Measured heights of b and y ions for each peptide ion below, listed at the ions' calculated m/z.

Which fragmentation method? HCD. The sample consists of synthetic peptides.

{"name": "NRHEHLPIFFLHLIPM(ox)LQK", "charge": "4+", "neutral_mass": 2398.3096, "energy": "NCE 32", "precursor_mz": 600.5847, "mz_array": [147.113,269.130,271.151,275.171,316.675,337.660,388.255,394.202,408.210,442.728,498.289,499.270,514.609,537.253,538.314,552.304,572.804,589.998,622.349,628.365,632.344,646.338,674.312,701.899,702.880,710.396,745.428,758.441,771.410,787.396,806.968,827.952,858.512,884.494,995.571], "intensity_array": [9,1,2,4,2,100,5,49,5,5,8,7,17,19,5,9,17,5,2,2,48,23,42,11,20,1,14,7,7,27,34,4,12,6,9], "assignment": ["y1","b4 2+","b2","y2","y5 2+","b5 2+","y3","b6 2+","b3","b7 2+","y8 2+","b8 2+","b12 3+","b4","y13 3+","b13 3+","b9 2+","b14 3+","b15 3+","y10 2+","y5","b10 2+","b5","y11 2+","b11 2+","y17 3+","y6","y12 2+","b12 2+","b6","y13 2+","b13 2+","y7","b14 2+","y8"]}

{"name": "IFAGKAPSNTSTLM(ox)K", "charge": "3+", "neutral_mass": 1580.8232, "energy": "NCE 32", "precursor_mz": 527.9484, "mz_array": [147.113,261.160,294.148,332.197,407.232,497.747,508.280,533.266,588.350,595.312,597.313,625.824,661.343,696.360,718.366,734.877,810.403,886.478,897.435,994.487,1065.525,1175.605,1250.641], "intensity_array": [16,46,18,2,9,12,11,8,3,16,13,30,91,12,2,52,6,2,8,100,32,3,1], "assignment": ["y1","b2","y2","b3","y3","y9 2+","y4","y10 2+","b6","y5","y11 2+","y12 2+","y13 2+","y6","b14 2+","y14 2+","y7","b9","y8","y9","y10","b12","y12"]}

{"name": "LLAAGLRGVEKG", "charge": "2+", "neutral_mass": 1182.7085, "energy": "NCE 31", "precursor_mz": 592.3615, "mz_array": [204.134,227.175,298.213,333.177,369.250,408.240,426.271,443.759,489.267,645.368,695.456,758.452,815.473,851.546,886.510,980.589], "intensity_array": [36,6,52,11,11,7,6,19,9,11,7,11,66,23,100,53], "assignment": ["y2","b2","b3","y3","b4","y8 2+","b5","y9 2+","y5","y6","b7","y7","y8","b9","y9","b10"]}

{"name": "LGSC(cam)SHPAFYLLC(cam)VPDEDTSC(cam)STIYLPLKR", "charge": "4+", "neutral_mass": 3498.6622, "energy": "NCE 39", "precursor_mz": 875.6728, "mz_array": [171.113,175.119,257.179,258.145,303.214,405.682,416.298,479.216,513.351,560.748,617.290,626.435,642.266,669.366,719.890,739.319,789.498,810.356,841.925,902.582,947.964,957.425,1003.630,1090.662,1120.488,1233.572,1250.693,1337.725,1346.656,1438.772,1506.687,1553.799,1605.755,1682.842,1797.869,1894.922], "intensity_array": [4,43,3,2,7,3,5,9,100,11,4,32,33,2,2,3,54,11,2,20,10,26,14,21,42,22,17,18,7,9,2,5,2,1,2,2], "assignment": ["b2","y1","y4 2+","b3","y2","b8 2+","y3","b9 2+","y4","b10 2+","b11 2+","y5","b6","y11 2+","y12 2+","b7","y6","b8","y14 2+","y7","y16 2+","b9","y8","y9","b10","b11","y10","y11","b12","y12","b13","y13","b14","y14","y15","y16"]}

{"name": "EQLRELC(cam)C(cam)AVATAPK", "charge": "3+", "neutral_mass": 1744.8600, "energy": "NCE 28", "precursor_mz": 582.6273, "mz_array": [147.113,244.166,258.108,293.682,315.203,328.672,329.200,385.214,409.215,416.250,465.229,487.287,489.231,527.294,545.244,580.763,586.356,630.297,656.336,657.393,688.345,744.887,769.420,808.916,817.424,929.451,977.454,1089.482,1160.519], "intensity_array": [9,63,11,5,16,2,1,4,15,25,8,93,14,3,9,11,100,3,7,65,27,64,16,5,64,14,21,2,8], "assignment": ["y1","y2","b2","y6 2+","y3","b5 2+","y7 2+","b6 2+","y8 2+","y4","b7 2+","y5","y9 2+","b4","b8 2+","b9 2+","y6","b10 2+","b5","y7","y12 2+","y13 2+","b6","y14 2+","y8","b7","y9","b8","b9"]}

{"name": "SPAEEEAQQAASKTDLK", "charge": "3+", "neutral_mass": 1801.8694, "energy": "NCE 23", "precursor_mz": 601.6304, "mz_array": [147.113,185.092,256.129,260.197,346.203,381.721,385.172,417.240,476.271,481.269,514.214,545.299,580.817,604.366,645.338,664.310,691.398,709.860,714.294,714.834,762.436,772.347,774.381,809.900,828.889,833.473,842.353,858.426,961.531,970.411,1041.448,1089.590,1112.485,1199.517], "intensity_array": [8,22,16,71,1,3,17,3,2,4,8,6,12,2,21,2,9,54,8,2,15,100,50,99,4,13,6,4,5,4,2,1,2,1], "assignment": ["y1","b2","b3","y2","y6 2+","y7 2+","b4","y8 2+","y4","y9 2+","b5","y10 2+","y11 2+","y5","y12 2+","b13 2+","y6","y13 2+","b7","b14 2+","y7","b15 2+","y14 2+","y15 2+","b16 2+","y8","b8","y16 2+","y9","b9","b10","y10","b11","b12"]}

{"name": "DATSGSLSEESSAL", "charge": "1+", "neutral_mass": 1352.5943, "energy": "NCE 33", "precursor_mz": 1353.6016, "mz_array": [187.071,203.139,288.119,290.171,375.151,377.203,432.173,506.246,519.205,632.289,635.288,719.321,722.320,835.404,848.363,977.406,1064.438], "intensity_array": [12,11,46,5,29,11,27,12,100,73,9,52,12,9,30,32,9], "assignment": ["b2","y2","b3","y3","b4","y4","b5","y5","b6","b7","y6","b8","y7","y8","b9","b10","b11"]}

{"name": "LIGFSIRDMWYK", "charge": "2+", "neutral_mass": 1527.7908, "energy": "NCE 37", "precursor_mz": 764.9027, "mz_array": [147.113,227.175,284.197,310.176,496.255,623.308,627.296,651.819,708.361,787.482,898.424,902.509,1011.508,1033.550,1098.540,1219.629,1245.609,1302.630,1382.693,1415.714], "intensity_array": [48,29,20,44,8,3,9,9,14,3,4,34,9,32,25,24,9,100,7,10], "assignment": ["y1","b2","b3","y2","y3","y9 2+","y4","y10 2+","y11 2+","b7","y6","b8","y7","b9","y8","b10","y9","y10","b11","y11"]}

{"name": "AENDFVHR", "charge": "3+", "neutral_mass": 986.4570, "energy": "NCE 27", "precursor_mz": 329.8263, "mz_array": [156.593,175.119,201.087,206.127,279.661,312.178,337.174,394.196,411.246,430.157,458.717,558.315,673.342,787.385], "intensity_array": [5,55,18,6,13,100,11,9,75,3,2,54,36,4], "assignment": ["y2 2+","y1","b2","y3 2+","y4 2+","y2","y5 2+","y6 2+","y3","b4","y7 2+","y4","y5","y6"]}

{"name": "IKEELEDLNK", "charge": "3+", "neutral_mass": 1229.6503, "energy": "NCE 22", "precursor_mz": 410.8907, "mz_array": [147.113,187.624,242.186,245.137,250.639,261.156,307.181,309.658,366.200,371.229,371.703,374.240,429.216,489.267,495.243,500.271,559.290,613.356,618.309,731.393,742.398,857.425,989.479], "intensity_array": [8,1,6,7,4,23,16,4,6,3,17,25,7,100,1,33,91,19,55,3,2,4,2], "assignment": ["y1","y3 2+","b2","y4 2+","b4 2+","y2","b5 2+","y5 2+","y6 2+","b3","b6 2+","y3","b7 2+","y4","y8 2+","b4","y9 2+","b5","y5","y6","b6","b7","y8"]}

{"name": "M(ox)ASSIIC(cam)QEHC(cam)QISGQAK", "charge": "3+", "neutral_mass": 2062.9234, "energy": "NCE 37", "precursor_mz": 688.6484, "mz_array": [147.113,218.150,219.080,306.112,346.208,403.230,490.262,514.751,603.346,643.301,723.317,731.405,779.859,879.917,891.435,1028.494,1036.444,1157.537,1285.595,1445.626], "intensity_array": [49,50,100,19,5,29,64,19,10,6,39,9,27,7,44,44,6,22,7,23], "assignment": ["y1","y2","b2","b3","y3","y4","y5","y9 2+","y6","y11 2+","y12 2+","y7","y13 2+","y15 2+","y8","y9","b9","y10","y11","y12"]}